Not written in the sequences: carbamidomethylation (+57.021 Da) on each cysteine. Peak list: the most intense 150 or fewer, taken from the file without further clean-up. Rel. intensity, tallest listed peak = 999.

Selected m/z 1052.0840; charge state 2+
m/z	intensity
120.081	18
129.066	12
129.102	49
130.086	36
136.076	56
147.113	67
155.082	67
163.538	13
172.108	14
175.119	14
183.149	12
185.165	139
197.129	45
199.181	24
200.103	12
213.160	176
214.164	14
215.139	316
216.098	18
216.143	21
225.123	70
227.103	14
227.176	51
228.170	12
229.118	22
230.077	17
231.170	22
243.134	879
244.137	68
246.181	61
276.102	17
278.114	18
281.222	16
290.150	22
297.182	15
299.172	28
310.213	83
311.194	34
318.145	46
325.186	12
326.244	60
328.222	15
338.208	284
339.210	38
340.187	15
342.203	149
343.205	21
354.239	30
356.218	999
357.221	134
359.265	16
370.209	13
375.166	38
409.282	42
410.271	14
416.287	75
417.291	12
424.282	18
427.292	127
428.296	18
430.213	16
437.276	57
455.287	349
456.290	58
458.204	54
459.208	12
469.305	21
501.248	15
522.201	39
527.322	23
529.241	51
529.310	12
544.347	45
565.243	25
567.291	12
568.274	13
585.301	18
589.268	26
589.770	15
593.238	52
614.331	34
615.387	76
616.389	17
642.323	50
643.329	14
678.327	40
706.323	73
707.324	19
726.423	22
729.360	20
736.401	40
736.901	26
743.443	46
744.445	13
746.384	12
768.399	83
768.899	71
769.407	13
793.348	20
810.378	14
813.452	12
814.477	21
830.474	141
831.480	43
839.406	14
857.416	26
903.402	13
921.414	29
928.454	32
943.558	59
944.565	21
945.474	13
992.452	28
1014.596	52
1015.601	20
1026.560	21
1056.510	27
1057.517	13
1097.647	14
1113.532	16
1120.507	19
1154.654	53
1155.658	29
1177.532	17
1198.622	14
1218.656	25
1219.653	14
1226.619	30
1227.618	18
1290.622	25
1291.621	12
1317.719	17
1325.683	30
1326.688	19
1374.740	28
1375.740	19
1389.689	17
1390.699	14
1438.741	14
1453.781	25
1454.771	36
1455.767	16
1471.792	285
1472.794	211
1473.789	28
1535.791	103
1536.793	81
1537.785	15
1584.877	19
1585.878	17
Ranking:
#1 EIIVIPGYGM(+15.99)ALSQAQGLVK - 0.99
Mods: oxidation on M10; Formula: C95H159N23O28S; Calculated mass: 2102.1446 Da; Bonds covered: 16 of 19; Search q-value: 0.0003; From protein: proton-translocating NAD(P)(+) transhydrogenase (pntB, Q73NG4); Organism: Treponema denticola; Order taken from the database: E1-I2, G7-Y8, G9-M10
Assigned peaks:
* 129.102 = y1-18
* 130.086 = y1-17
* 136.076 = Imm-Y
* 147.113 = y1
* 155.082 = internal PG
* 172.108 = internal QA-28
* 185.165 = internal IV-28
* 199.181 = internal II-28
* 200.103 = internal QA
* 213.160 = internal IV
* 214.164 = internal IV M+1
* 215.139 = a2
* 216.098 = internal SQ
* 216.143 = a2 M+1
* 225.123 = b2-18
* 227.176 = internal II
* 228.170 = y2-18
* 243.134 = b2
* 244.137 = b2 M+1
* 246.181 = y2
* 276.102 = internal GM(+15.99)A
* 278.114 = internal GYG
* 299.172 = internal QGL
* 310.213 = internal VIP
* 318.145 = internal PGY
* 326.244 = internal IIV
* 328.222 = a3
* 338.208 = b3-18
* 339.210 = b3-18 M+1
* 356.218 = b3
* 357.221 = b3 M+1
* 359.265 = y3
* 370.209 = internal AQGL
* 375.166 = internal PGYG
* 416.287 = y4
* 417.291 = y4 M+1
* 427.292 = a4
* 428.296 = a4 M+1
* 437.276 = b4-18
* 455.287 = b4
* 456.290 = b4 M+1
* 522.201 = internal PGYGM(+15.99)
* 527.322 = y5-17
* 544.347 = y5
* 593.238 = internal PGYGM(+15.99)A
* 615.387 = y6
* 616.389 = y6 M+1
* 736.401 = y15-64^2
* 736.901 = y15-64^2 M+1
* 743.443 = y7
* 744.445 = y7 M+1
* 768.399 = y15^2
* 768.899 = y15^2 M+1
* 769.407 = y15^2 M+2
* 813.452 = y8-17
* 830.474 = y8
* 831.480 = y8 M+1
* 943.558 = y9
* 944.565 = y9 M+1
* 1014.596 = y10
* 1015.601 = y10 M+1
* 1154.654 = y12-64
* 1155.658 = y12-64 M+1
* 1218.656 = y12
* 1219.653 = y12 M+1
* 1317.719 = y13-64
* 1374.740 = y14-64
* 1375.740 = y14-64 M+1
* 1438.741 = y14
* 1471.792 = y15-64
* 1472.794 = y15-64 M+1
* 1473.789 = y15-64 M+2
* 1535.791 = y15
* 1536.793 = y15 M+1
* 1537.785 = y15 M+2
* 1584.877 = y16-64
* 1585.878 = y16-64 M+1

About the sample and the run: Sample source (organism): Treponema denticola ATCC 35405. Conditions of this sample: strain: ATCC 35405. Proteins were digested with trypsin. Peptides were fragmented with HCD and the spectra were recorded on Q Exactive.